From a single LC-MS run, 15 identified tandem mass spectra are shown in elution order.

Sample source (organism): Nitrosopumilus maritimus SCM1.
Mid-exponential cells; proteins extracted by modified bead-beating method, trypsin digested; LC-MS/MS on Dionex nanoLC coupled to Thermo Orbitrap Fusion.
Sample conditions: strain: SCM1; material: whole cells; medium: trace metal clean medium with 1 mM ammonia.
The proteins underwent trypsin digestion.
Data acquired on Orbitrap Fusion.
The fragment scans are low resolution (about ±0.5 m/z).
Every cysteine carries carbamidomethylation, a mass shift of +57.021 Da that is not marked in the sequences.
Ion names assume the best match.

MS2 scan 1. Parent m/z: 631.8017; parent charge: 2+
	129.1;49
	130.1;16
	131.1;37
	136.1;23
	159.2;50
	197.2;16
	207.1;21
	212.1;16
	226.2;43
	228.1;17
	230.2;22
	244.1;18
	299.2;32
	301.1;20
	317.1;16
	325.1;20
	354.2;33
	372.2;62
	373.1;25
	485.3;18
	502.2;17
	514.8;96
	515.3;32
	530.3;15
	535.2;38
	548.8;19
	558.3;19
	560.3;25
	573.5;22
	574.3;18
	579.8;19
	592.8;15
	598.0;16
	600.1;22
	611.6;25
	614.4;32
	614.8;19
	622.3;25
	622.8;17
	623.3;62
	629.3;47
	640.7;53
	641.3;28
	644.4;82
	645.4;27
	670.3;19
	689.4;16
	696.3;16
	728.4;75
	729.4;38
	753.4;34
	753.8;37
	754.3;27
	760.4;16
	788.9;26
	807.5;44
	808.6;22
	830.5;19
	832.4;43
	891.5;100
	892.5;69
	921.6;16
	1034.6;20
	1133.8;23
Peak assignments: y5 629.3 | y6 +V 728.4 | y7 +Y 891.5 | y8^2 +H 514.8 | b3 +AYH 372.2 | b4 +Y 535.2 | b3-H2O 354.2 | b7-H2O 832.4 | a2 207.1 | precursor-H2O^2 622.8 | Imm-Y 136.1 | y6 M+1 729.4 | y7 M+1 892.5
Plausible peptides:
1. AYHYVSETHR [90%]
Share of listed intensity explained: 33% | Cleavages seen: 4 of 9 | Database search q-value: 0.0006

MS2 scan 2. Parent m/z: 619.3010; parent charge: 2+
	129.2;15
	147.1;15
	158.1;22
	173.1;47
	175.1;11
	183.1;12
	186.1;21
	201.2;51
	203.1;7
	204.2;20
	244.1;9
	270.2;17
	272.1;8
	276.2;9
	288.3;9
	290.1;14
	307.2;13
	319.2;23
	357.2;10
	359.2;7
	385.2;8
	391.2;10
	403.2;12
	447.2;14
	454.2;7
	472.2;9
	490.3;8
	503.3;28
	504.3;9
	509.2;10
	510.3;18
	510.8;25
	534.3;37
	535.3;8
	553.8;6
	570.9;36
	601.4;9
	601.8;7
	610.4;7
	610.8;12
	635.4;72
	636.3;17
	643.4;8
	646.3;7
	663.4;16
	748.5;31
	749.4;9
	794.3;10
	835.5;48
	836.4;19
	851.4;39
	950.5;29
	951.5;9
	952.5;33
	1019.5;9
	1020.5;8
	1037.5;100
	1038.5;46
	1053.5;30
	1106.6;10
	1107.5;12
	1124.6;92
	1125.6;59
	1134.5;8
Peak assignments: y1 +K 147.1 | y2 +G 204.2 | y3 +D 319.2 | y4 +Q 447.2 | y5 +S 534.3 | y6 +T 635.4 | y7 +L 748.5 | y8 +S 835.5 | y9 +D 950.5 | y10 +S 1037.5 | y11 +S 1124.6 | b2 +IS 201.2 | b3 +S 288.3 | b4 +D 403.2 | b5 +S 490.3 | y1-H2O 129.2 | y2-H2O 186.1 | y10-H2O 1019.5 | y11-H2O 1106.6 | y11-NH3 1107.5 | y11-H2O^2 553.8 | b2-H2O 183.1 | b3-H2O 270.2 | b4-H2O 385.2 | b5-H2O 472.2 | a2 173.1 | precursor-H2O^2 610.4 | y5 M+1 535.3 | y6 M+1 636.3 | y7 M+1 749.4 | y8 M+1 836.4 | y9 M+1 951.5 | y10 M+1 1038.5 | y11 M+1 1125.6
Plausible peptides:
1. ISSDSLTSQDGK [99%]
Share of listed intensity explained: 67% | Cleavages seen: 11 of 11 | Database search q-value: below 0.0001

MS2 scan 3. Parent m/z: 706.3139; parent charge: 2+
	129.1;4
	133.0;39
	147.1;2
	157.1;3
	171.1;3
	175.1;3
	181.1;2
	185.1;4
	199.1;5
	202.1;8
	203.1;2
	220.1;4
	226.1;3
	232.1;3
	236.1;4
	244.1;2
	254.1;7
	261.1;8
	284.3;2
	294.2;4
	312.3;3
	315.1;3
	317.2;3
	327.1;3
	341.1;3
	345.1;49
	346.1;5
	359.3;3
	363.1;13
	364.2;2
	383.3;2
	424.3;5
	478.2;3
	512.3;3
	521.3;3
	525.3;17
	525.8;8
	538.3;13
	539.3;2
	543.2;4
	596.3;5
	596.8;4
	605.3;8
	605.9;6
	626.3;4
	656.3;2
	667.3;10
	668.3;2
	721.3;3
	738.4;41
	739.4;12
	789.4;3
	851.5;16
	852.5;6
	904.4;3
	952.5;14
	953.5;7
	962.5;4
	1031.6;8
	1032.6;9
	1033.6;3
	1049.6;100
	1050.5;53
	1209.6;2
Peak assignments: y1 +K 147.1 | y2 +N 261.1 | y3 +Y 424.3 | y4 +N 538.3 | y5 +E 667.3 | y6 +A 738.4 | y7 +I 851.5 | y8 +T 952.5 | y9 +P 1049.6 | y9^2 525.3 | y10 +C 1209.6 | y10^2 605.3 | b2 +DS 203.1 | b3 +C 363.1 | y1-H2O 129.1 | y2-NH3 244.1 | y4-NH3 521.3 | y6-NH3 721.3 | y9-H2O 1031.6 | y9-NH3 1032.6 | b2-H2O 185.1 | b3-H2O 345.1 | b5-H2O 543.2 | b6-H2O 656.3 | a2 175.1 | b3 M+1 364.2 | y4 M+1 539.3 | y5 M+1 668.3 | y6 M+1 739.4 | y7 M+1 852.5 | y8 M+1 953.5 | y9-NH3 M+1 1033.6 | y9 M+1 1050.5
Plausible peptides:
1. DSCPTIAENYNK [99%]
Share of listed intensity explained: 74% | Cleavages seen: 10 of 11 | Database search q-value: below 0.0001

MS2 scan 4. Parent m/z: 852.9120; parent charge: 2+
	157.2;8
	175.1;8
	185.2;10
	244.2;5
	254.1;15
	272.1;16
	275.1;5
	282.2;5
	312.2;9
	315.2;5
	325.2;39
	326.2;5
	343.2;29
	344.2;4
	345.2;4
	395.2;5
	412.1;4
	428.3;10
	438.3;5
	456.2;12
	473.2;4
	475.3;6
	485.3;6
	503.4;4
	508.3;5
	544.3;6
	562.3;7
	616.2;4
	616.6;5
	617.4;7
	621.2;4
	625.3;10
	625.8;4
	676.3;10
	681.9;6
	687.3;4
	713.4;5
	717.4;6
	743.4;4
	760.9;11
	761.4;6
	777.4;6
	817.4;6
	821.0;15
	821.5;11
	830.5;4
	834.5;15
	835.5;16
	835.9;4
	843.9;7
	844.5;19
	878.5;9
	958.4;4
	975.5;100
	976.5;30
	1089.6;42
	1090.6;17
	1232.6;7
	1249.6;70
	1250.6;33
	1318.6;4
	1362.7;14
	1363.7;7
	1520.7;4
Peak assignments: y1 +R 175.1 | y2 +H 312.2 | y3 +Y 475.3 | y4 +S 562.3 | y5 +N 676.3 | y6 +T 777.4 | y7 +T 878.5 | y8 +P 975.5 | y9 +N 1089.6 | y10 +C 1249.6 | y10^2 625.3 | y11 +I 1362.7 | y11^2 681.9 | y12^2 +A 717.4 | y13 +S 1520.7 | y13^2 760.9 | y14^2 +L 817.4 | b2 +AL 185.2 | b3 +S 272.1 | b4 +A 343.2 | b5 +I 456.2 | y4-H2O 544.3 | y8-NH3 958.4 | y10-NH3 1232.6 | b3-H2O 254.1 | b4-H2O 325.2 | b5-H2O 438.3 | b7-NH3 713.4 | a3 244.2 | a4 315.2 | a5 428.3 | precursor-H2O^2 843.9 | y8 M+1 976.5 | y9 M+1 1090.6 | y10 M+1 1250.6 | y11 M+1 1363.7
Plausible peptides:
1. ALSAICNPTTNSYHR [99%]
Share of listed intensity explained: 76% | Cleavages seen: 14 of 14 | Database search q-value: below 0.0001

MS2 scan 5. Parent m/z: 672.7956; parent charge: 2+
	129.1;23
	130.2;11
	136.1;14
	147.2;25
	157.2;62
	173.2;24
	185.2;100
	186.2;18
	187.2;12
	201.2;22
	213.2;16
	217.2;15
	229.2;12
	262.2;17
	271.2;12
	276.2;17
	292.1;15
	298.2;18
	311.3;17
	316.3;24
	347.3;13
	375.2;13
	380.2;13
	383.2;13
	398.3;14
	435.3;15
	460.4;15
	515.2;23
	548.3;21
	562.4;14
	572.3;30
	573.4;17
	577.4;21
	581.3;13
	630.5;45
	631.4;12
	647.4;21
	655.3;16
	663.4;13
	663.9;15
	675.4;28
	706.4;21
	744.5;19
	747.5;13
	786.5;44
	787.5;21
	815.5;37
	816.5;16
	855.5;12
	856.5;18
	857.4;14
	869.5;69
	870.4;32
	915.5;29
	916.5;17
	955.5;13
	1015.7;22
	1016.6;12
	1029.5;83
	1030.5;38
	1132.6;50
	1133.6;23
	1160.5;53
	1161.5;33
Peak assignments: y1 +K 147.2 | y2 +D 262.2 | y3 +I 375.2 | y5 +SD 577.4 | y6 +E 706.4 | y7 +Y 869.5 | y7^2 435.3 | y8 +C 1029.5 | y8^2 515.2 | y9 +M 1160.5 | b2 +AL 185.2 | b3 +M 316.3 | b7 855.5 | y1-H2O 129.1 | b3-H2O 298.2 | a2 157.2 | precursor-H2O^2 663.9 | Imm-Y 136.1 | y7 M+1 870.4 | y8 M+1 1030.5 | y9 M+1 1161.5
Plausible peptides:
1. ALMCYESDIDK [99%]
Share of listed intensity explained: 46% | Cleavages seen: 9 of 10 | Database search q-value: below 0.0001

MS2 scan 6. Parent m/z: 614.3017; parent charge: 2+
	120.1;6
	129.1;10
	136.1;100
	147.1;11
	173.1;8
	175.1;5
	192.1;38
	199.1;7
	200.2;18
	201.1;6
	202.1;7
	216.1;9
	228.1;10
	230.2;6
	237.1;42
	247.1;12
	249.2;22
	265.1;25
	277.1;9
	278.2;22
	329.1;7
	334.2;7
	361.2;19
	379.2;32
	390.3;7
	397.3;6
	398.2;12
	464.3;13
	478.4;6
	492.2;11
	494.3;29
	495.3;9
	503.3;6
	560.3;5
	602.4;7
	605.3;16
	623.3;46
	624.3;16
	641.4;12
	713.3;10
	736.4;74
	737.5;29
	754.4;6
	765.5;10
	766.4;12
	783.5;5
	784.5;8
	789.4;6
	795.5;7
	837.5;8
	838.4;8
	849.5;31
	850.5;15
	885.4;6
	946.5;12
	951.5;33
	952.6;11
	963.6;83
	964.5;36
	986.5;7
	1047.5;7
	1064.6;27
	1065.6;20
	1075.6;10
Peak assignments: y1 +K 147.1 | y2 +M 278.2 | y4 +SE 494.3 | y5 +E 623.3 | y6 +I 736.4 | y7 +L 849.5 | y8 +N 963.6 | y9 +T 1064.6 | b2 +YT 265.1 | b3 +N 379.2 | b4 +L 492.2 | y1-H2O 129.1 | y3-NH3 390.3 | y8-NH3 946.5 | y9-NH3 1047.5 | b2-H2O 247.1 | b3-H2O 361.2 | a2 237.1 | a4 464.3 | y4 M+1 495.3 | y5 M+1 624.3 | y6 M+1 737.5 | y7 M+1 850.5 | y8 M+1 964.5 | y9 M+1 1065.6
Plausible peptides:
1. YTNLIESEMK [99%]
Share of listed intensity explained: 57% | Cleavages seen: 8 of 9 | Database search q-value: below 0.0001

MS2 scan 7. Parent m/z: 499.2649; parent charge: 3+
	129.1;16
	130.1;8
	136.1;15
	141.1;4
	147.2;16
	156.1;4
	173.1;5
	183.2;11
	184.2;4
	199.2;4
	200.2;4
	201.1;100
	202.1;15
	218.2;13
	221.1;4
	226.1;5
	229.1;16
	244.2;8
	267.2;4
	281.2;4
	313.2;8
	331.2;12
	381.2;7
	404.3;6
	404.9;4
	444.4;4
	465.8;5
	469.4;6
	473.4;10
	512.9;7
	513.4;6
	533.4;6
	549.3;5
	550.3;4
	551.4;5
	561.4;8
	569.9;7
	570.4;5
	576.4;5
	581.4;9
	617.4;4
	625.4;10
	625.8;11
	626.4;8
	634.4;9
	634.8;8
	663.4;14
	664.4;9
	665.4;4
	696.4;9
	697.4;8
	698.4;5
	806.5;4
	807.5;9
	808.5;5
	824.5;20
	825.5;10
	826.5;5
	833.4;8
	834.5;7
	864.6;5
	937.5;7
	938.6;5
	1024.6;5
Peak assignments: y1 +K 147.2 | y2 +A 218.2 | y3 +I 331.2 | y4 +I 444.4 | y5 +H 581.4 | y6 +D 696.4 | y7 +Q 824.5 | y8 +I 937.5 | y8^2 469.4 | y9 +S 1024.6 | y9^2 512.9 | y10^2 +N 569.9 | y11^2 +E 634.4 | b2 +DL 229.1 | y1-H2O 129.1 | y7-H2O 806.5 | y7-NH3 807.5 | y11-H2O^2 625.4 | a2 201.1 | y7-NH3 M+1 808.5 | y7 M+1 825.5 | y8 M+1 938.6
Plausible peptides:
1. DLENSIQDHIIAK [99%]
Share of listed intensity explained: 52% | Cleavages seen: 11 of 12 | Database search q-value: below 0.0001

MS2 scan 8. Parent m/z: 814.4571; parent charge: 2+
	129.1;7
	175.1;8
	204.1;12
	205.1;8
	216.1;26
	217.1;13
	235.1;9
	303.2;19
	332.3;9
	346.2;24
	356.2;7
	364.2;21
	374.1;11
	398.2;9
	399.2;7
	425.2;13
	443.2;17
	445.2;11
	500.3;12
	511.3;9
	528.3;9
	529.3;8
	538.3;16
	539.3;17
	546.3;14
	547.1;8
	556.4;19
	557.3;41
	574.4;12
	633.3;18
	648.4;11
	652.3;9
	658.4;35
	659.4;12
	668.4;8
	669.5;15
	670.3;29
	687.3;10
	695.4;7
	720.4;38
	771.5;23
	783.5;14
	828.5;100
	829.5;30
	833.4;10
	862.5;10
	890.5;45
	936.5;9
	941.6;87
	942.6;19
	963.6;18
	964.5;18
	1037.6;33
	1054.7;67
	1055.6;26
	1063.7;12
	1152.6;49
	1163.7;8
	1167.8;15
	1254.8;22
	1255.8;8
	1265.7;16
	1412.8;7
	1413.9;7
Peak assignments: y2 +GK 204.1 | y4 +GA 332.3 | y6 +PA 500.3 | y7 +G 557.3 | y8 +T 658.4 | y9 +I 771.5 | y10 +G 828.5 | y11 +I 941.6 | y12 +I 1054.7 | y13 +I 1167.8 | y14 +S 1254.8 | y16 +GT 1412.8 | b2 +NT 216.1 | b4 +GT 374.1 | b6 +SI 574.4 | b7 +I 687.3 | y1-H2O 129.1 | y7-H2O 539.3 | b4-H2O 356.2 | b5-H2O 443.2 | b6-H2O 556.4 | b7-NH3 670.3 | b8-NH3 783.5 | a4 346.2 | a6 546.3 | b7-H2O or y15-H2O^2 669.5 | y10 M+1 829.5 | y11 M+1 942.6 | y12 M+1 1055.6 | y14 M+1 1255.8 | y16 M+1 1413.9
Plausible peptides:
1. NTGTSIIIGITGPAGAGK [99%]
Share of listed intensity explained: 60% | Cleavages seen: 12 of 17 | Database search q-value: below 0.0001

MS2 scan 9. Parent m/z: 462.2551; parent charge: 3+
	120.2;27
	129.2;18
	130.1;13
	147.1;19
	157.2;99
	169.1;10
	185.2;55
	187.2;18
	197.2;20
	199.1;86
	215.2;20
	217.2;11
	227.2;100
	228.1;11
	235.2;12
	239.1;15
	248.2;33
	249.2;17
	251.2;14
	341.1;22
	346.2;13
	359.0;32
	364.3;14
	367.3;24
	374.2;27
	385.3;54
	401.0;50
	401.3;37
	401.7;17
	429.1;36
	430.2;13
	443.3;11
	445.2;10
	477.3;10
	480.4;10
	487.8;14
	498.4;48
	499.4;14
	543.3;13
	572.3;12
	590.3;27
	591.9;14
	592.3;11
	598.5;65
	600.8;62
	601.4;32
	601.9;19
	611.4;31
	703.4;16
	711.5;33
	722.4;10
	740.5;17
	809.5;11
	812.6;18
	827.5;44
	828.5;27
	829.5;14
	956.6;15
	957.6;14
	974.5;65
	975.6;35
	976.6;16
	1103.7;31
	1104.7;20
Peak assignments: y1 +K 147.1 | y2 +T 248.2 | y3 +H 385.3 | y4 +L 498.4 | y5 +L 611.4 | y6 +E 740.5 | y7 +S 827.5 | y8 +F 974.5 | y8^2 487.8 | y9 +E 1103.7 | y10^2 +P 600.8 | y10^3 401.0 | b2 +IA 185.2 | y1-H2O 129.2 | y3-H2O 367.3 | y4-H2O 480.4 | y6-H2O 722.4 | y7-H2O 809.5 | y8-H2O 956.6 | y9-H2O^2 543.3 | y10-H2O^2 591.9 | a2 157.2 | Imm-F 120.2 | y4 M+1 499.4 | y7 M+1 828.5 | y8 M+1 975.6 | y9 M+1 1104.7
Plausible peptides:
1. IAPEFSELLHTK [99%]
Share of listed intensity explained: 50% | Cleavages seen: 10 of 11 | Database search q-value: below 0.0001

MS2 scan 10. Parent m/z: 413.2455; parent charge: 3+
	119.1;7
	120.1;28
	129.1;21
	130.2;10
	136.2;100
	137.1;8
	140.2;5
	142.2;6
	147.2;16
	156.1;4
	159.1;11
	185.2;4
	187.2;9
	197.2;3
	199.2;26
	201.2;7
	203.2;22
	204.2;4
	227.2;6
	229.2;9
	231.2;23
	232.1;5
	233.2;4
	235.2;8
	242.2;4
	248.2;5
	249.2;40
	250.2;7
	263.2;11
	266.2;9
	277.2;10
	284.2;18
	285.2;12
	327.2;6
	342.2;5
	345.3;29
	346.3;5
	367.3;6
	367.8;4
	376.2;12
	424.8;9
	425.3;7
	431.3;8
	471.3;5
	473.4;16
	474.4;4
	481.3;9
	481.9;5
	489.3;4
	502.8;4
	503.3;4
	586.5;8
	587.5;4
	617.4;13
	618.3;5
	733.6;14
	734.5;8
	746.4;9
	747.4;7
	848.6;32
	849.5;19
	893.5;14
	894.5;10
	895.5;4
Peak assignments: y1 +K 147.2 | y2 +T 248.2 | y3 +P 345.3 | y4 +K 473.4 | y5 +I 586.5 | y6 +F 733.6 | y6^2 367.3 | y7 +D 848.6 | y7^2 424.8 | y8^2 +I 481.3 | b2 +YL 277.2 | b7 893.5 | y1-H2O 129.1 | y2-NH3 231.2 | a2 249.2 | Imm-F 120.1 | Imm-Y 136.2 | y4 M+1 474.4 | y5 M+1 587.5 | y6 M+1 734.5 | y7 M+1 849.5 | b7 M+1 894.5
Plausible peptides:
1. YLIDFIKPTK [99%]
Share of listed intensity explained: 57% | Cleavages seen: 8 of 9 | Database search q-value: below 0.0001

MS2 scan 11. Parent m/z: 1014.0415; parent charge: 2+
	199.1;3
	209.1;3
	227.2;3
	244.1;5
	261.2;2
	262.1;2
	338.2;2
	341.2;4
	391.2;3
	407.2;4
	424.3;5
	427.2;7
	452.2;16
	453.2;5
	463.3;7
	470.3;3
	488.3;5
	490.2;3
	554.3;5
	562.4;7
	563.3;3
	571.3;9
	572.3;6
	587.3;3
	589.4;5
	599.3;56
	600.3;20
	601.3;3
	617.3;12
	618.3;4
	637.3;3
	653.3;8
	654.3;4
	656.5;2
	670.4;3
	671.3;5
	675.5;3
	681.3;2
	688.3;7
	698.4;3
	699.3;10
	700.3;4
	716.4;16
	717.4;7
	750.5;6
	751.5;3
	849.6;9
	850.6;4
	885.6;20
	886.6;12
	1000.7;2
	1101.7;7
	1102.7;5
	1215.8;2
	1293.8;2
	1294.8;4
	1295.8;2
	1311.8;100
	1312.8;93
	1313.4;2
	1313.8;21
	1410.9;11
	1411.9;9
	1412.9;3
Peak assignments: y2 +NK 261.2 | y4 +TT 463.3 | y5 +V 562.4 | y6 +I 675.5 | y8 +PL 885.6 | y9 +D 1000.7 | y10 +T 1101.7 | y12 +PI 1311.8 | y12^2 656.5 | y13 +V 1410.9 | b2 +EP 227.2 | b4 +EN 470.3 | b5 +F 617.3 | b6 +V 716.4 | y2-NH3 244.1 | y12-H2O 1293.8 | y12-NH3 1294.8 | b2-H2O 209.1 | b3-H2O 338.2 | b4-H2O 452.2 | b5-H2O 599.3 | b6-H2O 698.4 | b6-NH3 699.3 | a2 199.1 | a5 589.4 | a6 688.3 | y5 M+1 563.3 | b5 M+1 618.3 | b6-NH3 M+1 700.3 | b6 M+1 717.4 | y8 M+1 886.6 | y10 M+1 1102.7 | y12-NH3 M+1 1295.8 | y12 M+1 1312.8 | y13 M+1 1411.9
Plausible peptides:
1. EPENFVPITDPLIVTTNK [99%]
Share of listed intensity explained: 74% | Cleavages seen: 11 of 17 | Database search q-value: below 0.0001

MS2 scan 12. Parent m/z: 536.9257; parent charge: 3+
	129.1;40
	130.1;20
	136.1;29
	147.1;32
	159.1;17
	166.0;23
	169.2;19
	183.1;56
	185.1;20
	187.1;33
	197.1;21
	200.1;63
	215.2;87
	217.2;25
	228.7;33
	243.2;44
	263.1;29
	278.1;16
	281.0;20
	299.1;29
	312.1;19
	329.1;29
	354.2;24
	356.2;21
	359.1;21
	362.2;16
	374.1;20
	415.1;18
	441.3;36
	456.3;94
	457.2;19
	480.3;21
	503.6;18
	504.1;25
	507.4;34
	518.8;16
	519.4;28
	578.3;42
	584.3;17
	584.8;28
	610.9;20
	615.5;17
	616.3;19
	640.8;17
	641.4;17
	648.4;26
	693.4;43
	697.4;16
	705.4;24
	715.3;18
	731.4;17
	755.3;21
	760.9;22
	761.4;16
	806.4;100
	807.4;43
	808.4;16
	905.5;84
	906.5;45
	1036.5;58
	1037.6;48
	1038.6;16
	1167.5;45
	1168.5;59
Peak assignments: y1 +K 147.1 | y2 +M 278.1 | y3 +Y 441.3 | y4 +H 578.3 | y5 +D 693.4 | y6 +I 806.4 | y7 +V 905.5 | y8 +M 1036.5 | y8^2 518.8 | y9 +M 1167.5 | y9^2 584.3 | y10^2 +I 640.8 | y11^2 +E 705.4 | b2 +AQ 200.1 | b3 +E 329.1 | b10 1168.5 | y1-H2O 129.1 | b2-NH3 183.1 | b3-NH3 312.1 | b9-H2O^2 507.4 | Imm-Y 136.1 | y6 M+1 807.4 | y7 M+1 906.5 | y8 M+1 1037.6
Plausible peptides:
1. AQEIMMVIDHYMK [99%]
Share of listed intensity explained: 50% | Cleavages seen: 11 of 12 | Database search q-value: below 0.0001

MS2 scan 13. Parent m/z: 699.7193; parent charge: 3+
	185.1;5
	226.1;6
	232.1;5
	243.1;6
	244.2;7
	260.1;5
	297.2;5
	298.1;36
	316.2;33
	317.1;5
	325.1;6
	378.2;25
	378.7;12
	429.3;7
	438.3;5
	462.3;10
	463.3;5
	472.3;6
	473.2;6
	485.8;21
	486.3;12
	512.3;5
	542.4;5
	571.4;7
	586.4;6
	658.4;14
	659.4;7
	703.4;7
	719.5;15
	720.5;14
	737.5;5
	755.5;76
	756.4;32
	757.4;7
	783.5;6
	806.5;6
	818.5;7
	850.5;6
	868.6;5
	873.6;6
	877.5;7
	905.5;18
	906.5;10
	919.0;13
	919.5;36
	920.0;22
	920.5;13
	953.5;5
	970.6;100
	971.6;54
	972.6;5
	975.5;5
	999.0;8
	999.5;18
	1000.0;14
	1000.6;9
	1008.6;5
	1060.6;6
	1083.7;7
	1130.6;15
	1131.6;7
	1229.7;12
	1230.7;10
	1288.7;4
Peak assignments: y2 +PK 244.2 | y5 +GGN 472.3 | y6 +V 571.4 | y7 +S 658.4 | y8 +P 755.5 | y8^2 378.2 | y9 +I 868.6 | y19^2 970.6 | y20^2 +G 999.5 | b8 905.5 | b11 +PGA 1130.6 | b12 +V 1229.7 | y8-H2O 737.5 | y9-H2O 850.5 | b5-H2O 512.3 | y7 M+1 659.4 | y8 M+1 756.4 | b8 M+1 906.5 | b11 M+1 1131.6 | b12 M+1 1230.7
Plausible peptides:
1. VGYPLDFIPGAVIPSVGGNPK [99%]
Share of listed intensity explained: 44% | Cleavages seen: 10 of 20 | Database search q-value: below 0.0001

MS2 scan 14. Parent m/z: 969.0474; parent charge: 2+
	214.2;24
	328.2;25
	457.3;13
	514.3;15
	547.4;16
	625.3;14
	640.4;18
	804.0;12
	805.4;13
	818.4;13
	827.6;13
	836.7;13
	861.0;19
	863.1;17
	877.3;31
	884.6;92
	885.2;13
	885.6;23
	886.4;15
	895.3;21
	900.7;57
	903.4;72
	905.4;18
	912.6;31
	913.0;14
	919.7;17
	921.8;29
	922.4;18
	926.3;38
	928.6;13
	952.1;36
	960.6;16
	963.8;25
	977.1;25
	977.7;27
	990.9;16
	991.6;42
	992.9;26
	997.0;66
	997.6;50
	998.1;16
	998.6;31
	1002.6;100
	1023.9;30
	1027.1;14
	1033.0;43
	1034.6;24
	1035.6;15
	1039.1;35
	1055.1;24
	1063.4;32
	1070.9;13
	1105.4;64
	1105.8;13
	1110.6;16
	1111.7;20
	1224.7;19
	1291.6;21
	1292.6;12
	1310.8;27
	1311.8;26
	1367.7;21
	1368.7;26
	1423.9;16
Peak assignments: y8 884.6 | y9 +I 997.6 | y10 +I 1110.6 | y12 +SL 1310.8 | y13 +L 1423.9 | y14^2 +W 805.4 | b2 +NV 214.2 | b3 +N 328.2 | b4 +W 514.3 | b7 +LSL 827.6 | b8-H2O 922.4 | y12 M+1 1311.8
Plausible peptides:
1. NVNWLSLIIPNDANLIK [90%]
Share of listed intensity explained: 20% | Cleavages seen: 7 of 16 | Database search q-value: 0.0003

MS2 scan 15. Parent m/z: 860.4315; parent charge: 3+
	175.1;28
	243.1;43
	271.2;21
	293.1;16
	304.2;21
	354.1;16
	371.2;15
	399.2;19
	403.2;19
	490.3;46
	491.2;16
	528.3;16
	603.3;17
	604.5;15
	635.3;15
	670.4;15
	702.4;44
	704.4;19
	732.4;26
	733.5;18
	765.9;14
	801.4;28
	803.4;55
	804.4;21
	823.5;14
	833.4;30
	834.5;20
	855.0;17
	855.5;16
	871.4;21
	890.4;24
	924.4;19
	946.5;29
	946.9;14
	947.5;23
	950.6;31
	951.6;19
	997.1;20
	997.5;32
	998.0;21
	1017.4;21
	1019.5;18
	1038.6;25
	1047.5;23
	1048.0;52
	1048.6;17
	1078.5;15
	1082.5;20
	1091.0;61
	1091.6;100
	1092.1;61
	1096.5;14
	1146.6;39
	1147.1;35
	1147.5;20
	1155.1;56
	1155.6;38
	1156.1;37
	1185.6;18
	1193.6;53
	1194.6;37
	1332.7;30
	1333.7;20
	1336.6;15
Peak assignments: y1 +R 175.1 | y2 +E 304.2 | y4 +AD 490.3 | y6 +LT 704.4 | y7 +E 833.4 | y8 +L 946.5 | y10 +SI 1146.6 | y12 +GE 1332.7 | b2 +YE 293.1 | b9 1019.5 | b5-H2O 603.3 | y4 M+1 491.2 | y7 M+1 834.5 | y12 M+1 1333.7
Plausible peptides:
1. YEVTQGDILLDGESILELTADER [90%]
Share of listed intensity explained: 20% | Cleavages seen: 10 of 22 | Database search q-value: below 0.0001